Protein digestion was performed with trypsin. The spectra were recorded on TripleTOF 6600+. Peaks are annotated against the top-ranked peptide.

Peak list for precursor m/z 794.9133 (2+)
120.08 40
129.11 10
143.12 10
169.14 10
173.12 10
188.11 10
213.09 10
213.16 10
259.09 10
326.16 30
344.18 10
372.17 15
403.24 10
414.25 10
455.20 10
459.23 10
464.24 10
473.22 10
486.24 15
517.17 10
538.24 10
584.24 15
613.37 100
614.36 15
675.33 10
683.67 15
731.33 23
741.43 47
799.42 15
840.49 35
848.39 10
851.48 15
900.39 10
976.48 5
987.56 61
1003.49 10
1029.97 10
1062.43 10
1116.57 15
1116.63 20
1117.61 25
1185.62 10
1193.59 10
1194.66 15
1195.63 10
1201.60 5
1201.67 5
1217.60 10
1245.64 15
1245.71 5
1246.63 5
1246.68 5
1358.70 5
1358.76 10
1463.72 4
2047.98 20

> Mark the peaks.
120.08 immonium F; 213.09 b2-H2O; 259.09 internal-EE; 344.18 b3; 403.24 y3; 473.22 b4; 613.37 y5; 731.33 b6-H2O; 741.43 y6; 840.49 y7; 848.39 b7; 976.48 b8; 987.56 y8; 1245.64 y10

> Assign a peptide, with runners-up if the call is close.
ETLEEFVQPLLDR (prob. 0.99)

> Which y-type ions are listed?
y3, y5, y6, y7, y8 and y10.

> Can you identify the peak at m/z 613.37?
At m/z 613.37 the ion is y5, which denotes the last 5 residues (PLLDR), charge 1+.

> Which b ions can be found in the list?
b3, b4, b7 and b8.

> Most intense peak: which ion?
m/z 613.37: y5, the last 5 residues (PLLDR), charge 1+.